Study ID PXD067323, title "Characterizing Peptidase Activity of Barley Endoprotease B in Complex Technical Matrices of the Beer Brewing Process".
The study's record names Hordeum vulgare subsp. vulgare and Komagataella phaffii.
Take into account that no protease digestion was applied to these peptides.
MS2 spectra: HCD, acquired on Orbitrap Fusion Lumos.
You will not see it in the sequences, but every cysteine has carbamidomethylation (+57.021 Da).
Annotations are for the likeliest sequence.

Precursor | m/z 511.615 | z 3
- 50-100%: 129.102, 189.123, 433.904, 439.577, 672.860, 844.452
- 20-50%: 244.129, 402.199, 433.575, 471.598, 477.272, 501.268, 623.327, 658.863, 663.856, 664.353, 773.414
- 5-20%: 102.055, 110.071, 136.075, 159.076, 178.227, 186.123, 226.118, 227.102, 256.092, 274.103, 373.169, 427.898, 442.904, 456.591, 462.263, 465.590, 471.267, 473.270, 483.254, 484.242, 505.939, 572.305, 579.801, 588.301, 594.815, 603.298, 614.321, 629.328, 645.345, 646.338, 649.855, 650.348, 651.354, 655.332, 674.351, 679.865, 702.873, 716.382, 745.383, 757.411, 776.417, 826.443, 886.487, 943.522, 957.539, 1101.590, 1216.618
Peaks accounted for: 189.12 is y2 +LG, 776.42 is y8, 702.87 is y15 2+, 244.13 is b2 +KD, 402.20 is b4 +SA, 501.27 is b5 +V, 572.31 is b6 +A, 629.33 is b7 +G, 1101.59 is b11, 623.33 is b13 2+ +GS, 672.86 is b14 2+ +V, 943.52 is y10-H2O, 226.12 is b2-H2O, 227.10 is b2-NH3, 483.25 is b5-H2O, 484.24 is b5-NH3, 614.32 is b13-H2O 2+, 663.86 is b14-H2O 2+, 664.35 is b14-NH3 2+, 473.27 is a5, 505.94 is parent-NH3 3+, 159.08 is int. SA, 186.12 is int. GK, 256.09 is int. DSA-H2O, 274.10 is int. DSA
Possible peptides:
1. KDSAVAGKDKTGSVLG (very strong)
Explained intensity: 43% | Bonds covered: 10 of 15 | Observed mass: 1531.823 Da | Order not shown by the fragments: S3-A4, D9-T11, G12-S13, L15-G16